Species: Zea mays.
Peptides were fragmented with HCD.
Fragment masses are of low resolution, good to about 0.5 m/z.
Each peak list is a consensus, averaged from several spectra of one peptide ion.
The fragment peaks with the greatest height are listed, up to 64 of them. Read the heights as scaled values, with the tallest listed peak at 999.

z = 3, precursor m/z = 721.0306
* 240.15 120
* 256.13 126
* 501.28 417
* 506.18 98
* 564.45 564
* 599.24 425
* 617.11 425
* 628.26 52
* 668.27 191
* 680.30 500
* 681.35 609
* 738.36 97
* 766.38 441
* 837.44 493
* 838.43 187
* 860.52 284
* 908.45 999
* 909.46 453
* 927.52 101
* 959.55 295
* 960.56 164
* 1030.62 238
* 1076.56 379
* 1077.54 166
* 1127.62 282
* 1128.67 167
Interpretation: ATGEEHVAAPAPAVEETPEKK, 0.90
Modified residues: none
Calculated mass: 2160.0699 Da
Explained intensity: 35%
Residues whose order the peaks leave open: A1-E5, H6-A11, E15-T17, P18-K21
Ion assignments:
y10++	564.45
y16++	837.44
y4+	501.28
y8+	959.55
y7+	860.52
y10+	1127.62
y9+	1030.62
y10+ isotope	1128.67
y8+ isotope	960.56